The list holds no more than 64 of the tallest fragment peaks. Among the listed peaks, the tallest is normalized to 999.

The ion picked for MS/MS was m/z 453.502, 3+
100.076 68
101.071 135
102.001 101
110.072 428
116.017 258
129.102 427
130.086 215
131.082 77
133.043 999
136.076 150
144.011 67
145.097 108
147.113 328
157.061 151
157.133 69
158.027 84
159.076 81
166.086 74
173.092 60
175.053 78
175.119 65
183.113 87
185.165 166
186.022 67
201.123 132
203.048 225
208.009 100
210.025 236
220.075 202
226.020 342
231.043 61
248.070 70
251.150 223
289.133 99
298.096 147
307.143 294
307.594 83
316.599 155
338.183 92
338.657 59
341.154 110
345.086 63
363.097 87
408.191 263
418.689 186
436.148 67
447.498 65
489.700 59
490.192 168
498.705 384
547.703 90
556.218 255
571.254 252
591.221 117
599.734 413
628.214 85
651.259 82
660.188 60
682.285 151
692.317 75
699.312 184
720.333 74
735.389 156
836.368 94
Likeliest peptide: C[+57.0215]SDC[+57.0215]HQYTC[+57.0215]K [near certain, 99%]
Modifications: carbamidomethylation on C1, carbamidomethylation on C4 and carbamidomethylation on C9
Calculated mass: 1357.4849 Da
Explained intensity: 62%
Observed mass: 1357.484 Da
Fragment matches: 147.113 -> y1+; 307.143 -> y2+; 408.191 -> y3+; 571.254 -> y4+; 699.312 -> y5+; 836.368 -> y6+; 418.689 -> y6++; 498.705 -> y7++; 556.218 -> y8++; 599.734 -> y9++; 248.070 -> b2+; 363.097 -> b3+; 660.188 -> b5+; 129.102 -> y1-H2O+; 130.086 -> y1-NH3+; 289.133 -> y2-H2O+; 682.285 -> y5-NH3+; 341.154 -> y5-H2O++; 489.700 -> y7-H2O++; 490.192 -> y7-NH3++; 547.703 -> y8-NH3++; 591.221 -> y9-NH3++; 345.086 -> b3-H2O+; 133.043 -> a1+; 220.075 -> a2+; 447.498 -> precursor-H2O+++; 298.096 -> internal-C[+57.0215]H; 101.071 -> imm(Q); 110.072 -> imm(H); 136.076 -> imm(Y)

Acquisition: Species sampled: Porites lobata. Recorded for this sample: material: coral fragment; extract: host S9 post-mitochondrial protein fraction, tryptic digest. The proteins had been digested by trypsin. The instrument was Q Exactive, and the fragmentation method was HCD.